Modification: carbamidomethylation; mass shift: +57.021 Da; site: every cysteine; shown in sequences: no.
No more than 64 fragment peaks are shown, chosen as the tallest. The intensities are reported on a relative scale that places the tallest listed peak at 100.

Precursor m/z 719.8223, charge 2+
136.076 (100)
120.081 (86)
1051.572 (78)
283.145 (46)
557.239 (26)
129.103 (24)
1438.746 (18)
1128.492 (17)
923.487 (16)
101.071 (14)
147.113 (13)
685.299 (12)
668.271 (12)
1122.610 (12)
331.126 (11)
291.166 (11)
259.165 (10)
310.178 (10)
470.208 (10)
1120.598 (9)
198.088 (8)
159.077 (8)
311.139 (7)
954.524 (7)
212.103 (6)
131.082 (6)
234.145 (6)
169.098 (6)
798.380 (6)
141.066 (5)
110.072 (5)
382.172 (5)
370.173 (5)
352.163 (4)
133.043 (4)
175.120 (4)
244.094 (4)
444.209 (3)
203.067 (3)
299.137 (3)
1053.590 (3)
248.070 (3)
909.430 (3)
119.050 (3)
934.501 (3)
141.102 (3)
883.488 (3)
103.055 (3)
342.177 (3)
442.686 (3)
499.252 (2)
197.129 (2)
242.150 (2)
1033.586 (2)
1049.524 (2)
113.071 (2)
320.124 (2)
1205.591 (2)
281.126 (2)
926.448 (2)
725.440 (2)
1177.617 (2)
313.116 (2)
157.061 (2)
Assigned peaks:
ion	m/z
y1+	147.113
y2+	310.178
y3+	470.208
y4+	557.239
y5+	685.299
y6+	798.380
y7+	926.448
y9+	1128.492
b2+	311.139
y1-H2O+	129.103
y5-NH3+	668.271
y7-NH3+	909.430
a2+	283.145
a3+	370.173
SD internal	203.067
QI internal	242.150
DQ internal	244.094
SC internal	248.070
SDQ-H2O internal	313.116
SDQ internal	331.126
SDQI internal	444.209
Imm-Q	101.071
Imm-F	120.081
Imm-C(cam)	133.043
Imm-Y	136.076
Likeliest peptide: FYSDQIQSCYK
P(correct): 99%
Modified residues: only the fixed ones
Monoisotopic mass: 1437.6235 Da
Mass error: +4.6 ppm
Intensity explained: 61%

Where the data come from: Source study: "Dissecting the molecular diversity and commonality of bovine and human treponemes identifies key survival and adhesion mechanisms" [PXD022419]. Conditions of this sample: organism: Treponema sp. T19; material: cell pellet. The protein sample was treated with trypsin for digestion. Acquisition instrument: Q Exactive.